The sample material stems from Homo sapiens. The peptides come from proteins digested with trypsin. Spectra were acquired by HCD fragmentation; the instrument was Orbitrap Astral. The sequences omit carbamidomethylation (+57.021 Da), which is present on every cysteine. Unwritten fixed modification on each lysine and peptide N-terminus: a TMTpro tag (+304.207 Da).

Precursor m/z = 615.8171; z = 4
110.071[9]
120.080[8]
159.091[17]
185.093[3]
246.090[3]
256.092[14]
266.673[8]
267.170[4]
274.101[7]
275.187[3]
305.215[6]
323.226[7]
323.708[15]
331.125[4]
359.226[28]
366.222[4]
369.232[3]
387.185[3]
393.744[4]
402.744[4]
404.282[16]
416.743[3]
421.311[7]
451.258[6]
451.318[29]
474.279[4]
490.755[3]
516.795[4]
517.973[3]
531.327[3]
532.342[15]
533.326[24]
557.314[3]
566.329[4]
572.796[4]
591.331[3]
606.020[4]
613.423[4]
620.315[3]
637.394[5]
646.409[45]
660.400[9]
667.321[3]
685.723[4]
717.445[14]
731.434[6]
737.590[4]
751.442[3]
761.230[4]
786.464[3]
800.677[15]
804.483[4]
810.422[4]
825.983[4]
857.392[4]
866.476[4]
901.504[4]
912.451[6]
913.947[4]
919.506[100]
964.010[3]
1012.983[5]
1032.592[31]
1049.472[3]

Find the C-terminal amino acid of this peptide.
Lysine [K].

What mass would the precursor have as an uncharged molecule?
Neutral mass: 2459.239 Da; formula: (m/z − 1.00728) × 4.

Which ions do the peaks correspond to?
y1 +K (451.318), y2 +W (637.394), y3 +N (751.442), y4 +D (866.476), b1 +V (404.282), b2 +Q (532.342), b3 +Q (660.400), b4 +A (731.434), b6 +TS (919.506), b6-18 (901.504), internal-SEN (331.125), imm W (159.091), intact tag (305.215)

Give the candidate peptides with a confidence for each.
  VQQATSENMGLMDNWK (confidence 99%)

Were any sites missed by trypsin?
No.

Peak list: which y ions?
y1, y2, y3 and y4.